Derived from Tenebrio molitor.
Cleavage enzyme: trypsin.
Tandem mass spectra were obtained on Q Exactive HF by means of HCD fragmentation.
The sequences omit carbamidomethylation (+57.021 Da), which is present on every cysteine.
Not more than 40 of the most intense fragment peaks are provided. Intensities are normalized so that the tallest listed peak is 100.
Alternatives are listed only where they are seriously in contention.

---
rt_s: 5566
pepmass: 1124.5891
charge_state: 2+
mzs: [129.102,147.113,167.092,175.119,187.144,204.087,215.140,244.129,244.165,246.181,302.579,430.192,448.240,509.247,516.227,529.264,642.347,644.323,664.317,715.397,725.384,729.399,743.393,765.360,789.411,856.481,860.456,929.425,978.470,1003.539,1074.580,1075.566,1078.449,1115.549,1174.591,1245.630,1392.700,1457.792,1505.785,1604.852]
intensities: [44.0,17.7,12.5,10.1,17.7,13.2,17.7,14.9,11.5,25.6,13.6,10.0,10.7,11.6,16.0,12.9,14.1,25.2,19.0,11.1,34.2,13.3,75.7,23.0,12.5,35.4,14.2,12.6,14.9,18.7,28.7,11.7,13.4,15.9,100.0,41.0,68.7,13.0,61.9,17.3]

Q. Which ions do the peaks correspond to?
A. {"y1+": 147.11, "y2+": 246.18, "y4+": 448.24, "y6+": 664.32, "y7+": 765.36, "y9+": 978.47, "y11+": 1174.59, "y12+": 1245.63, "y13+": 1392.70, "y14+": 1505.79, "y15+": 1604.85, "b2+": 215.14, "b5+": 516.23, "b6+": 644.32, "b7+": 743.39, "b8+": 856.48, "b9+": 1003.54, "b10+": 1074.58, "y1-H2O+": 129.10, "b7-H2O+": 725.38, "a2+": 187.14, "a3+": 244.17, "a7+": 715.40, "int DK": 244.13, "int GEDK": 430.19}

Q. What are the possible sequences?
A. TIGEDKVIFAPVNVTSESDVK (very high)

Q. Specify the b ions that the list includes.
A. b2, b5, b6, b7, b8, b9 and b10.

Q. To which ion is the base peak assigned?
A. The ion at m/z 1174.591 is y11+, corresponding to the last 11 residues (PVNVTSESDVK), charge 1+.

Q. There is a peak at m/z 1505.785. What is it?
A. The peak at m/z 1505.785 is assigned to y14+, which represents the last 14 residues (IFAPVNVTSESDVK), charge 1+.